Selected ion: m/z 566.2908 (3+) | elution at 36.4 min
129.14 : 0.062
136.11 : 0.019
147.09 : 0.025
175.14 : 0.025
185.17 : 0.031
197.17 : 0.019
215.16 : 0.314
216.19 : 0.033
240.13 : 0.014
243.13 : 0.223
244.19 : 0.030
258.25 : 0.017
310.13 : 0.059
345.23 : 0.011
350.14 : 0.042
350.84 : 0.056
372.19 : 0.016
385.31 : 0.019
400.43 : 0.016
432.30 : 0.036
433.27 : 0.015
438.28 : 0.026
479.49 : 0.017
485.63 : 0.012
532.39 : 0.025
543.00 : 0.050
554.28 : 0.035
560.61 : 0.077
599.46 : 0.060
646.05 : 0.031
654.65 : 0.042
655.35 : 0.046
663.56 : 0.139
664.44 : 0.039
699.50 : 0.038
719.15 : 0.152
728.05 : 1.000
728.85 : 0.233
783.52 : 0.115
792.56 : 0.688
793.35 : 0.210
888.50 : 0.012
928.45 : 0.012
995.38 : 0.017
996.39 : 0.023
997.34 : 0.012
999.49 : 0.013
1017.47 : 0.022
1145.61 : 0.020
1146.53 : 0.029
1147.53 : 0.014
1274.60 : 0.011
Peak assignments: 129.14 y1-H2O | 147.09 y1 | 215.16 a2 | 243.13 b2 | 310.13 y2 | 438.28 y3 | 543.00 y8^2 | 560.61 precursor-H2O^3 | 599.46 y9^2 | 663.56 y10^2 | 719.15 y11-H2O^2 | 728.05 y11^2 | 783.52 y12-H2O^2 | 792.56 y12^2 | 928.45 y7 | 999.49 b8
Call: LEEQLRETMEKYK, probability 0.99
Modified residues: none | Calculated mass: 1695.8502 Da | Mass error: +0.2 ppm | Stretches of unproven order: E7-T8, M9-E10

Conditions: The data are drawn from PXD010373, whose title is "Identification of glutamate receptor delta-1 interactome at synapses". Sample organism: Mus musculus. Recorded for this sample: strain: Swiss; material: brain synaptic membrane fraction; time: postnatal day 15; extract: immunoprecipitation, on-bead tryptic digest. The digestion used trypsin. Acquisition: HCD on Orbitrap Fusion Lumos. Fragment tolerance: 0.5 m/z.